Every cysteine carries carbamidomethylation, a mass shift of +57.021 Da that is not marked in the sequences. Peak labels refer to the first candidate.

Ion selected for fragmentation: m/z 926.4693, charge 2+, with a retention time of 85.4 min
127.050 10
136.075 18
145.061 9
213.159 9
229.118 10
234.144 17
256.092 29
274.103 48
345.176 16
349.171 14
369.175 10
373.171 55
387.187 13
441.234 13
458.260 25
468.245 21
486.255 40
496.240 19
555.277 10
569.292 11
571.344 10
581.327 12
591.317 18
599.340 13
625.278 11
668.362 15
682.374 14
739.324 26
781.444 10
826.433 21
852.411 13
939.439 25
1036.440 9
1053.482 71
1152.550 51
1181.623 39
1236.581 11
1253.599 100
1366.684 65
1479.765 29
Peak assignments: {"234.144": "y2", "349.171": "y3", "496.240": "y4", "625.278": "y5", "739.324": "y6", "852.411": "y7", "939.439": "y8", "1053.482": "y9", "1152.550": "y10", "1253.599": "y11", "1366.684": "y12", "1479.765": "y13", "145.061": "b2", "274.103": "b3", "373.171": "b4", "486.255": "b5", "599.340": "b6", "1236.581": "y11-17", "127.050": "b2-18", "256.092": "b3-18", "468.245": "b5-18", "581.327": "b6-18", "682.374": "b7-18", "781.444": "b8-18", "345.176": "a4", "458.260": "a5", "571.344": "a6", "213.159": "int VL", "229.118": "int EV"}
Candidates:
1. GSEVLLTVNSLNEFDSK: 99%
PTMs: none | Matched intensity: 81% | Bond coverage: 14 of 16 | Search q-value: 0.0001 | From protein: Eukaryotic translation initiation factor 3 subunit D (AXG93_4794s1230, A0A176VGQ9) | Species: Marchantia polymorpha | Precursor neutral mass: 1850.924 Da | Order not fixed by the main ion series: G1-S2, S16-K17

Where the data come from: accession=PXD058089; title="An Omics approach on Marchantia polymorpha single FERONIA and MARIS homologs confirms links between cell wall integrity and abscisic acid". The sample analysed here came from Marchantia polymorpha. The proteins had been digested by trypsin. Run on Q Exactive Plus, fragmented with HCD.